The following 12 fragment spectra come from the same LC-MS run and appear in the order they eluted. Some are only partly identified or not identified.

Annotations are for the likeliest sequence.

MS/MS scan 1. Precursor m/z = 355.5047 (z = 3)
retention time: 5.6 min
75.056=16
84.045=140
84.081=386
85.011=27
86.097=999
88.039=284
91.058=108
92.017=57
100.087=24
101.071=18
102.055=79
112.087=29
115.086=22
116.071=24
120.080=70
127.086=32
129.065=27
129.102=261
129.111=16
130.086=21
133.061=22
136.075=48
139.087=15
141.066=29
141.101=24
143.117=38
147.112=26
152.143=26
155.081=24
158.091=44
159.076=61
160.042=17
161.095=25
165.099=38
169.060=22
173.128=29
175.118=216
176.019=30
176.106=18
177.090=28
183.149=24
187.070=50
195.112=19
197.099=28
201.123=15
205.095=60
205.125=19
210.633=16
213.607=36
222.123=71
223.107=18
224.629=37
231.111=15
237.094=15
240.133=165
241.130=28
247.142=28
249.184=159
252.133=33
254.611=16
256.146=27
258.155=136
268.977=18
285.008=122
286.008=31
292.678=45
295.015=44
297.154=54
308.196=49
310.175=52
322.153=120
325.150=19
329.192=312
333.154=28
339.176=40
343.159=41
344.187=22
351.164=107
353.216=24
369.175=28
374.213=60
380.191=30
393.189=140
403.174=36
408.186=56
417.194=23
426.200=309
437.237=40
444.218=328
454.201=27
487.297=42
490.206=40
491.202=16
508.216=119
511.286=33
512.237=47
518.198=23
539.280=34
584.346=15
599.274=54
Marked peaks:
175.118	y1 +R
322.153	y2 +M[Oxidation]
393.189	y3 +A
197.099	y3^2+
508.216	y4 +D
254.611	y4^2+
158.091	y1-NH3
258.155	y2-CH4SO
329.192	y3-CH4SO
165.099	y3-CH4SO^2+
444.218	y4-CH4SO
490.206	y4-H2O
240.133	b2-H2O
369.175	b3-H2O
426.200	b4-H2O
539.280	b5-H2O
102.055	a1
84.045	immonium E-H2O
84.081	immonium K-NH3
86.097	immonium L/I
88.039	immonium D
112.087	immonium R-NH3
129.111	immonium R
Top candidate: EKEGLDAM[Oxidation]R
Match probability: 0.98
Mods: oxidation on M8 | Elemental formula: C42H73N13O17S | Calculated monoisotopic mass: 1063.4968 Da

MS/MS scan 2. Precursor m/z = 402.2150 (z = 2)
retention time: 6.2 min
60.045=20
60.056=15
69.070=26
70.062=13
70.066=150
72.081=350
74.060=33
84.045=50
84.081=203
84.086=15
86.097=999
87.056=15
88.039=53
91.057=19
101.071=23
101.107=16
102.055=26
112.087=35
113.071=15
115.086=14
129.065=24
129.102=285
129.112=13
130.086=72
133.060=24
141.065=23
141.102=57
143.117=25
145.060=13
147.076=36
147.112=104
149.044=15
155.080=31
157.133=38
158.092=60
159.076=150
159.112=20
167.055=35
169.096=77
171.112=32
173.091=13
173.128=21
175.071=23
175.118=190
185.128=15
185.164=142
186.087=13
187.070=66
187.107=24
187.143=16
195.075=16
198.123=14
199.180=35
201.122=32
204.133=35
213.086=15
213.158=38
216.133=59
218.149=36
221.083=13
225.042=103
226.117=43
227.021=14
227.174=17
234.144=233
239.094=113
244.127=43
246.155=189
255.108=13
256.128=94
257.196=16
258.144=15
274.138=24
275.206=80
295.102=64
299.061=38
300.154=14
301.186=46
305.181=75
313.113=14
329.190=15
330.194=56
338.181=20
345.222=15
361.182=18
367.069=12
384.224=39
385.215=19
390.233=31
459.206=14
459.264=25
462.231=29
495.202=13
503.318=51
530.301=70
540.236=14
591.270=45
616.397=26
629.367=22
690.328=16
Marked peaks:
175.118	y1 +R
246.155	y2 +A
361.182	y3 +D
462.231	y4 +T
591.270	y5 +E
213.158	b2 +LV
158.092	y1-NH3
185.164	a2
72.081	immonium V
74.060	immonium T
84.045	immonium E-H2O
86.097	immonium L/I
88.039	immonium D
102.055	immonium E
112.087	immonium R-NH3
129.112	immonium R
Top candidate: LVETDAR
Match probability: 0.90
Mods: none | Elemental formula: C33H58N10O13 | Calculated monoisotopic mass: 802.4185 Da

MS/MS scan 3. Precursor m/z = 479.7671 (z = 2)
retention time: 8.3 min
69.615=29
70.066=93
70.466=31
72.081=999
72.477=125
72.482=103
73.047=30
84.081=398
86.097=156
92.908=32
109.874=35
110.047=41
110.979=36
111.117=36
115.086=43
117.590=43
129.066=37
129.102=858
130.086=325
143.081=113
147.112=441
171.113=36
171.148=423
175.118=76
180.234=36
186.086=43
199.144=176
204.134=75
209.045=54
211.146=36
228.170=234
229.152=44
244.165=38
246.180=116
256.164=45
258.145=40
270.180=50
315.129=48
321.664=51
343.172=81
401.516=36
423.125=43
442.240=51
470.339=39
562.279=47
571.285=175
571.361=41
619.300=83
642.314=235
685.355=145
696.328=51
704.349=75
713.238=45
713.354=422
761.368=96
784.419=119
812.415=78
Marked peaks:
147.112	y1 +K
246.180	y2 +V
343.172	b3 +RAD
442.240	b4 +V
571.285	b5 +E
642.314	b6 +A
321.664	b6^2+
713.354	b7 +A
812.415	b8 +V
129.102	y1-H2O
130.086	y1-NH3
228.170	y2-H2O
229.152	y2-NH3
784.419	y8-H2O
696.328	b7-NH3
685.355	a7
115.086	int. AA-CO
143.081	int. AA
171.113	int. AV
72.081	immonium V
84.081	immonium K-NH3
Top candidate: RADVEAAVK
Match probability: 0.90
Mods: none | Elemental formula: C40H71N13O14 | Calculated monoisotopic mass: 957.5243 Da

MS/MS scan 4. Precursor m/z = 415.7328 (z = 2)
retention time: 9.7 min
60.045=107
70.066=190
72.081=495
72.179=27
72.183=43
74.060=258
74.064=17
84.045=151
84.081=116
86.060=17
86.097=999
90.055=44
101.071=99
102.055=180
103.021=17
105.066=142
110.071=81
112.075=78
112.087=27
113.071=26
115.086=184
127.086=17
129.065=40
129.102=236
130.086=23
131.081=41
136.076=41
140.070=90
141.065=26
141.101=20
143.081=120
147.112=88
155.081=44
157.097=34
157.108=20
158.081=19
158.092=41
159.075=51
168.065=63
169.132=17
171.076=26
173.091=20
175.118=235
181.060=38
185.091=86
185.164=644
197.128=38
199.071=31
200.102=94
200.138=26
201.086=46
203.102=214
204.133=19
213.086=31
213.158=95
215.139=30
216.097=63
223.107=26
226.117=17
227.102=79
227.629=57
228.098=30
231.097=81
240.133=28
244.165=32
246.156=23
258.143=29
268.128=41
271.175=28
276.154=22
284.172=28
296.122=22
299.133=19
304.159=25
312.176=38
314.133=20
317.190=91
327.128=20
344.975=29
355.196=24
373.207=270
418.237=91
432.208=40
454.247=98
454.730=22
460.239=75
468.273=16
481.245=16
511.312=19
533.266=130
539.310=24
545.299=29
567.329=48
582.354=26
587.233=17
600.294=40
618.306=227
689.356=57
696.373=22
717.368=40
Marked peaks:
147.112	y1 +K
276.154	y2 +E
373.207	y3 +P
460.239	y4 +S
618.306	y6 +GT
717.368	y7 +V
213.158	b2 +LV
129.102	y1-H2O
130.086	y1-NH3
258.143	y2-H2O
355.196	y3-H2O
600.294	y6-H2O
185.164	a2
296.122	int. SPE-H2O
314.133	int. SPE
60.045	immonium S
70.066	immonium P
72.081	immonium V
74.060	immonium T
84.045	immonium E-H2O
84.081	immonium K-NH3
86.097	immonium L/I
102.055	immonium E
Top candidate: LVGTSPEK
Match probability: 0.90
Mods: none | Elemental formula: C36H63N9O13 | Calculated monoisotopic mass: 829.4545 Da
Likely co-fragmented peptide: TESQTELHAAR (3+), giving y1 175.118, b2 231.097, y2 246.156, y3 317.190, y4 454.247, y5 567.329, y6 696.373

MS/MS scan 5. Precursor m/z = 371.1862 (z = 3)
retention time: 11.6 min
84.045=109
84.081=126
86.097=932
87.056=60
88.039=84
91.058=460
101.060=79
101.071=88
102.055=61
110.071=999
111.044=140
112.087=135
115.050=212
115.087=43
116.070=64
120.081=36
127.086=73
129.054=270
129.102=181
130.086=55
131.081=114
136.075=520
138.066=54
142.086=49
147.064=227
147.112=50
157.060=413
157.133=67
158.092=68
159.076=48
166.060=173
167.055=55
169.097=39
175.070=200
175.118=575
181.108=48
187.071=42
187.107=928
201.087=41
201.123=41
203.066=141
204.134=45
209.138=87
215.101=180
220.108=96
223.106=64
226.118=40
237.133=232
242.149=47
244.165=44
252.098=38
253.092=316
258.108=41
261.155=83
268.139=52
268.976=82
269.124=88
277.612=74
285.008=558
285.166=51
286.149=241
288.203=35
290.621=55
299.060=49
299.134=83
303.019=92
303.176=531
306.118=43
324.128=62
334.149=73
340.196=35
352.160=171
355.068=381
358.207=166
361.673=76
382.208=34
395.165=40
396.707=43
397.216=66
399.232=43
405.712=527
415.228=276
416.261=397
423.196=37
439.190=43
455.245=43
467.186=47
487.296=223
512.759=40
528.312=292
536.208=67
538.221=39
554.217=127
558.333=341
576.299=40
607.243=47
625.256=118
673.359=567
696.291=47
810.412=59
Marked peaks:
175.118	y1 +R
303.176	y2 +Q
416.261	y3 +L
487.296	y4 +A
558.333	y5 +A
673.359	y6 +D
810.412	y7 +H
405.712	y7^2+
455.245	y8^2+ +V
512.759	y9^2+ +D
203.066	b2 +SD
439.190	b4 +VH
554.217	b5 +D
277.612	b5^2+
625.256	b6 +A
696.291	b7 +A
158.092	y1-NH3
285.166	y2-H2O
286.149	y2-NH3
399.232	y3-NH3
396.707	y7-H2O^2+
536.208	b5-H2O
607.243	b6-H2O
175.070	a2
159.076	int. DA-CO
187.071	int. DA
187.107	int. DV-CO
209.138	int. VH-CO
215.101	int. DV
237.133	int. VH
242.149	int. LQ
253.092	int. HD
258.108	int. DAA
324.128	int. HDA
352.160	int. DVH
395.165	int. HDAA
423.196	int. VHDA
467.186	int. DVHD
84.045	immonium Q-NH3
86.097	immonium L/I
88.039	immonium D
101.071	immonium Q
110.071	immonium H
112.087	immonium R-NH3
Top candidate: SDVHDAALQR
Match probability: 0.99
Mods: none | Elemental formula: C45H74N16O17 | Calculated monoisotopic mass: 1110.5418 Da

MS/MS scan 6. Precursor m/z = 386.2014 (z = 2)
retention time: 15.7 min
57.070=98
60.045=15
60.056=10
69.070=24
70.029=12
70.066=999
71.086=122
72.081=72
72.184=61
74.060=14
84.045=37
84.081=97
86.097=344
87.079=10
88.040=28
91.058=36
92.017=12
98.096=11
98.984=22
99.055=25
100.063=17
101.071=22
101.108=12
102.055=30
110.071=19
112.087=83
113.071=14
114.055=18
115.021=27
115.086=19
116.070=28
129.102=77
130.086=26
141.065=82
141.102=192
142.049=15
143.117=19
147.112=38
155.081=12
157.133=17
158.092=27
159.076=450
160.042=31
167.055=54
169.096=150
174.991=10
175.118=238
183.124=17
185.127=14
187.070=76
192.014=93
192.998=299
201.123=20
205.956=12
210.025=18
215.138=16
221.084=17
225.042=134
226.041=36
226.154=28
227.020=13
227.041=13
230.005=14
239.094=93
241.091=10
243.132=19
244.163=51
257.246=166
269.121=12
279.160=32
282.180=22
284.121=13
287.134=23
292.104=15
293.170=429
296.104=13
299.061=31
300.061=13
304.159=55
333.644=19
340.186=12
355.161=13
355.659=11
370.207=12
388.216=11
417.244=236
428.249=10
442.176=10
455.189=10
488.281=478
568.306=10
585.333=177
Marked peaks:
175.118	y1 +R
304.159	y2 +E
417.244	y3 +L
488.281	y4 +A
585.333	y5 +P
293.170	y5^2+
187.070	b2 +DA
284.121	b3 +P
355.161	b4 +A
158.092	y1-NH3
287.134	y2-NH3
568.306	y5-NH3
88.040	a1
159.076	a2
141.102	int. AP-CO
157.133	int. AL-CO
169.096	int. AP
185.127	int. AL
215.138	int. LE-CO
243.132	int. LE
282.180	int. PAL
70.066	immonium P
84.045	immonium E-H2O
86.097	immonium L/I
102.055	immonium E
112.087	immonium R-NH3
Top candidate: DAPALER
Match probability: 0.75

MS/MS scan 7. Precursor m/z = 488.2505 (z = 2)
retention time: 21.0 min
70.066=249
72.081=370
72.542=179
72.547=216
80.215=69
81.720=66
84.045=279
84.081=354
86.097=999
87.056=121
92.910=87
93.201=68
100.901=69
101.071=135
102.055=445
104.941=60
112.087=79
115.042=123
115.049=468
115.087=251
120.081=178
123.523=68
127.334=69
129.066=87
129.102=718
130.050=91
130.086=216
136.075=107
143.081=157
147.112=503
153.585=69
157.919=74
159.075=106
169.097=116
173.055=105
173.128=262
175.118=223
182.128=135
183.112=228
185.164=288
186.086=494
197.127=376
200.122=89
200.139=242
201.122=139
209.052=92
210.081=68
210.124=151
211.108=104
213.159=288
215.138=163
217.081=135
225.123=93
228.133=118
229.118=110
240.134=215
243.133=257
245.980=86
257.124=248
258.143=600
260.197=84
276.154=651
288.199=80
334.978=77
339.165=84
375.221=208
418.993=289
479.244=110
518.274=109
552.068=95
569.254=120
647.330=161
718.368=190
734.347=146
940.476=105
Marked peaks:
147.112	y1 +K
276.154	y2 +E
518.274	y4 +EI
647.330	y5 +E
734.347	y6 +S
129.102	y1-H2O
130.086	y1-NH3
258.143	y2-H2O
225.123	b2-NH3
569.254	b5-H2O
101.071	a1
479.244	precursor-H2O^2+
84.045	immonium E-H2O
84.081	immonium K-NH3
86.097	immonium L/I
102.055	immonium E
Top candidate: QLSEEIEK
Match probability: 0.90
Mods: none | Elemental formula: C41H70N10O17 | Calculated monoisotopic mass: 974.4920 Da

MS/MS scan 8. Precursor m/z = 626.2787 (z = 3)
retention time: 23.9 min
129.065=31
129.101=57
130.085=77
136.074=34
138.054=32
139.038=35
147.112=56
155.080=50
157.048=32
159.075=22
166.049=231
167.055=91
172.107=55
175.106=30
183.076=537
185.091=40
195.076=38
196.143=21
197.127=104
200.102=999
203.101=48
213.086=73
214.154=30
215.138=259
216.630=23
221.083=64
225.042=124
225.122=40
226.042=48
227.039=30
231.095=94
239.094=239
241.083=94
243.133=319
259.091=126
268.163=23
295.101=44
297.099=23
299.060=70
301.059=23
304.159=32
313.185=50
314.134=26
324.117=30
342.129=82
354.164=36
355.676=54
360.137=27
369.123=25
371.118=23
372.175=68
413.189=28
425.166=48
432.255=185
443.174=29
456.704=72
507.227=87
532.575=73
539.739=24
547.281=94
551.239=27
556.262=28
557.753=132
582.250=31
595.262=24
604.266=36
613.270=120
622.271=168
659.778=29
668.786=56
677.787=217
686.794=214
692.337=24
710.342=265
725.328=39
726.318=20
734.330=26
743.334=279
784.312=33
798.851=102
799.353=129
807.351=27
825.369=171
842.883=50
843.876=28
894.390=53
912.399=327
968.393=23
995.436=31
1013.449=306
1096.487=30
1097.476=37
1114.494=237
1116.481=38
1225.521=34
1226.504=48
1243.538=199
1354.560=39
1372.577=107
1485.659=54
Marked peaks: no ion series assigned
Top candidate: no reliable match

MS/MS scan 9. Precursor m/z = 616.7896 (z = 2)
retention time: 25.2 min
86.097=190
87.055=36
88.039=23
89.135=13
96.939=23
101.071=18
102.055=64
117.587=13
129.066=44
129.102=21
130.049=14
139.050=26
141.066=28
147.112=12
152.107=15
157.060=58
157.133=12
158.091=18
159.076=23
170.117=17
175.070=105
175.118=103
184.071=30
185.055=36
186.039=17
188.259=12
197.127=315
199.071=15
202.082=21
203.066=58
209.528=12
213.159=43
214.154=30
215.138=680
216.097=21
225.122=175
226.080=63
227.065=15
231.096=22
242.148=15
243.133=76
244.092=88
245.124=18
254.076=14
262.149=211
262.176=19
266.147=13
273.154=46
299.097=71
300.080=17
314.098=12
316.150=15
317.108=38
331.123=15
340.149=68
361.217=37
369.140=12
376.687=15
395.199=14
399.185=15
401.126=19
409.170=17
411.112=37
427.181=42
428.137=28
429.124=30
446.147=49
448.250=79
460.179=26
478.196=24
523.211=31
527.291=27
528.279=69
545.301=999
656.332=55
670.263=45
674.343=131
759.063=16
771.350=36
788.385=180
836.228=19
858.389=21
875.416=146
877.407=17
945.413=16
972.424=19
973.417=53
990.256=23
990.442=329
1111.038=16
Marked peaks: no ion series assigned
Top candidate: unknown

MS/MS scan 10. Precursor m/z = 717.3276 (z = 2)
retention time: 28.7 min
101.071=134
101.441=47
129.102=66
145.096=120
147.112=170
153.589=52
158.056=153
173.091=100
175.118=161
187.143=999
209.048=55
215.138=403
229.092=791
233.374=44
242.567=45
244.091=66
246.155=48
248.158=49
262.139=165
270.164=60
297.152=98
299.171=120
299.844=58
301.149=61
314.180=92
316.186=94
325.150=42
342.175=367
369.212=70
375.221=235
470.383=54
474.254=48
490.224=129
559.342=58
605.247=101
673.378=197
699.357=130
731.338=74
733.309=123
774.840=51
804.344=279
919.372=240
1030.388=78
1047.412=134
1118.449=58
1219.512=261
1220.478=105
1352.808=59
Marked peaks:
175.118	y1 +R
490.224	y4 +DAE
605.247	y5 +D
733.309	y6 +Q
804.344	y7 +A
919.372	y8 +D
1219.512	y11 +TAQ
215.138	b2 +TI
316.186	b3 +T
369.212	b4-H2O
187.143	a2
145.096	int. TA-CO
173.091	int. TA
244.091	int. QD
301.149	int. TAQ
101.071	immonium Q
Top candidate: TITAQDAQDDAER
Match probability: 0.99
Mods: none | Elemental formula: C56H92N18O26 | Calculated monoisotopic mass: 1432.6430 Da

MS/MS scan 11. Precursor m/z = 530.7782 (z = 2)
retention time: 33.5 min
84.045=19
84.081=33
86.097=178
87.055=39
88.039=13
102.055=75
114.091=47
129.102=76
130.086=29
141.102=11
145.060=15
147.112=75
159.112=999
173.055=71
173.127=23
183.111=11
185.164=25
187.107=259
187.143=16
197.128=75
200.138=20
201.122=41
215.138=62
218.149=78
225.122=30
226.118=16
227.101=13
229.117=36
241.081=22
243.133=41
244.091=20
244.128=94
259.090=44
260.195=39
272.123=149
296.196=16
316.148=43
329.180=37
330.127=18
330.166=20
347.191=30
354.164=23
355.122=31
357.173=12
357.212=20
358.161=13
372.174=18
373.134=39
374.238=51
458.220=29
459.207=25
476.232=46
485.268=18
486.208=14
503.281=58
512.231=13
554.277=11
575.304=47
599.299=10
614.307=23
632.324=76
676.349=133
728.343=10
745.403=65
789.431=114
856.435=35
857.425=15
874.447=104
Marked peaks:
147.112	y1 +K
260.195	y2 +L
374.238	y3 +N
503.281	y4 +E
632.324	y5 +E
745.403	y6 +L
874.447	y7 +E
187.107	b2 +SV
316.148	b3 +E
129.102	y1-H2O
130.086	y1-NH3
357.212	y3-NH3
485.268	y4-H2O
614.307	y5-H2O
856.435	y7-H2O
857.425	y7-NH3
159.112	a2
201.122	int. VE-CO
215.138	int. EL-CO
225.122	int. EL-H2O
229.117	int. VE
241.081	int. EE-H2O
243.133	int. EL
244.091	int. EN
259.090	int. EE
354.164	int. ELE-H2O
355.122	int. EEN-H2O
357.173	int. ENL
372.174	int. ELE
373.134	int. EEN
84.045	immonium E-H2O
84.081	immonium K-NH3
86.097	immonium L/I
87.055	immonium N
102.055	immonium E
Top candidate: SVELEENLK
Match probability: 0.99
Mods: none | Elemental formula: C45H77N11O18 | Calculated monoisotopic mass: 1059.5448 Da

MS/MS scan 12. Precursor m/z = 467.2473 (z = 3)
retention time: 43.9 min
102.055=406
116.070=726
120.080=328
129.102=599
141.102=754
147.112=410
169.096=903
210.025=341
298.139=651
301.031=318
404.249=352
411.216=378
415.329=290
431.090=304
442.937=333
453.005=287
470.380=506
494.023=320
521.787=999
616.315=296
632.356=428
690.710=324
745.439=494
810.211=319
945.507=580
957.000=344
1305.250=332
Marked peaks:
147.112	y1 +K
404.249	y3 +KE
632.356	y5 +VE
745.439	y6 +I
945.507	y8 +AE
521.787	y9^2+ +P
129.102	y1-H2O
102.055	a1
298.139	int. PAE
Top candidate: EDIPAEIVEKEK
Match probability: 0.95
Mods: none | Elemental formula: C61H102N14O23 | Calculated monoisotopic mass: 1398.7242 Da

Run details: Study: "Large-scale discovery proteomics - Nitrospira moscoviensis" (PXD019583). Sample origin: Nitrospira moscoviensis. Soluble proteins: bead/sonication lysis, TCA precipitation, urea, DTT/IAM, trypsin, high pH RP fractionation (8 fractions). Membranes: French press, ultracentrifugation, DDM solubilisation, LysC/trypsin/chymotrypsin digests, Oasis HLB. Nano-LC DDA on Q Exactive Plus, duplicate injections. Sample details: run type: fraction series; strain: M-1; genome: NZ_CP011801.1; material: cells; medium: NOB mineral salts medium with nitrite; setting: membrane bioreactor, steady state; extract: soluble protein fraction, high pH reversed-phase fractionated; fraction: high pH fraction 1. The protease here was trypsin.